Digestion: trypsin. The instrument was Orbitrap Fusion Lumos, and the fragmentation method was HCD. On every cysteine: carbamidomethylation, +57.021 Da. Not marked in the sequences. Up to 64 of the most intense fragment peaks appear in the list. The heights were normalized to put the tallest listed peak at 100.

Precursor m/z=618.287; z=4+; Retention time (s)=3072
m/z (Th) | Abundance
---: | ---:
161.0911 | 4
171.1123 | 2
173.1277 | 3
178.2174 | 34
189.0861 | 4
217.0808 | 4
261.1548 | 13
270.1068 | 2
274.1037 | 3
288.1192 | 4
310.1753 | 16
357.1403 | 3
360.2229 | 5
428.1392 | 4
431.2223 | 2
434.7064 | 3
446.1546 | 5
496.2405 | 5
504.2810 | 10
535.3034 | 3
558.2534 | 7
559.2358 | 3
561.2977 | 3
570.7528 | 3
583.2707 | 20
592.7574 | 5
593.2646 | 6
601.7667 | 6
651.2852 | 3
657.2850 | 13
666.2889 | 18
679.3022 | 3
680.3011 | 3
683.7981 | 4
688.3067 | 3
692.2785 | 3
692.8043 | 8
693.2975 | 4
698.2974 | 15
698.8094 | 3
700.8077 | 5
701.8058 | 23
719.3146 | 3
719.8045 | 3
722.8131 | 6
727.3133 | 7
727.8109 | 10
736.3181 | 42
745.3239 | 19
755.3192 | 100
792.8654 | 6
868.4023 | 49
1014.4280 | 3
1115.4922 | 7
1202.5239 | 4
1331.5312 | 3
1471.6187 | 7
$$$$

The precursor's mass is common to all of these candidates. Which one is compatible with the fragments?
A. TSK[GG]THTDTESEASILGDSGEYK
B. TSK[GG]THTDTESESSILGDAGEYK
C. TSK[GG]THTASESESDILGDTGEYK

A

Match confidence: near certain, 99%
Identified fragments: a2 at 161.0911, internal-LG at 171.1123, b2 at 189.0861, internal-TD at 217.0808, internal-SEA-H2O at 270.1068, internal-SGE at 274.1037, internal-SEA at 288.1192, y2 at 310.1753, b3 at 431.2223, y8++ at 434.7064, y4 at 496.2405, b9++ at 558.2534, y5 at 583.2707, b10-H2O++ at 592.7574, b10-H2O++ 13C at 593.2646, b10++ at 601.7667, b11-H2O++ at 657.2850, b11++ at 666.2889, b12-H2O++ at 692.8043, b12-NH3++ at 693.2975, y6 at 698.2974, b12++ at 701.8058, b13-H2O++ at 736.3181, b13++ at 745.3239, y7 at 755.3192, b14-H2O++ at 792.8654, y8 at 868.4023, b9 at 1115.4922, b10 at 1202.5239, b13-H2O at 1471.6187